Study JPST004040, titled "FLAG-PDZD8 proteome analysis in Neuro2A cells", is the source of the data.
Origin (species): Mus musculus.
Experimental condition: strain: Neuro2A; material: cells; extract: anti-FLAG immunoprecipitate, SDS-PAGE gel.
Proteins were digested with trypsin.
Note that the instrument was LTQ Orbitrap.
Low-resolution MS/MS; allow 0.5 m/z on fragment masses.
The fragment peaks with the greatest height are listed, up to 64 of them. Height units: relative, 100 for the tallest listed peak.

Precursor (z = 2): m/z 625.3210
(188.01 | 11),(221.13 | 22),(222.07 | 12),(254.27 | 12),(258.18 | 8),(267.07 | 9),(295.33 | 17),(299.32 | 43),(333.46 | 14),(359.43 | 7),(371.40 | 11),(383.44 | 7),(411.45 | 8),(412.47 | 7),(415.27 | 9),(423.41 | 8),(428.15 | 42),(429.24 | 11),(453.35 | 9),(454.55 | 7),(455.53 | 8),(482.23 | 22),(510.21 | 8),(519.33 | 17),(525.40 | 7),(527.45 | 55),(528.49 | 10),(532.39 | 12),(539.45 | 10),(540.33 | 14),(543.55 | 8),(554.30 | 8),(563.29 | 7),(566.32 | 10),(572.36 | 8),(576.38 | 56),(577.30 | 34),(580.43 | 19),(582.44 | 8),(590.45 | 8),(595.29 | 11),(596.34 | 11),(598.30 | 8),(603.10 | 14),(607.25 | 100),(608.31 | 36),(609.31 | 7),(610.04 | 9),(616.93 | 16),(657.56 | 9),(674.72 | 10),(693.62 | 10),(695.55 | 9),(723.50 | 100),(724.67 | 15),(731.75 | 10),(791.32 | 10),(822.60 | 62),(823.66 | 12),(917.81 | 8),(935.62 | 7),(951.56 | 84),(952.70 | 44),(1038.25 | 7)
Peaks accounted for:
y3 +AIR: 359.43
y4 +C(cam): 519.33
y5 +G: 576.38
y6 +F: 723.50
y7 +V: 822.60
y8 +E: 951.56
y9++ +Q: 540.33
b2 +(cam)-LQ: 299.32
b3 +E: 428.15
b4 +V: 527.45
b3 13C: 429.24
b4 13C: 528.49
y6 13C: 724.67
y7 13C: 823.66
y8 13C: 952.70
Call: (cam)-LQEVFGC(cam)AIR (0.85)
Elemental formula: C54H88N16O16S | Calculated monoisotopic mass: 1248.6285 Da | Precursor mass error: -0.8 ppm | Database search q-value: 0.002 | Taxon: Mus musculus | Observed mass: 1248.627 Da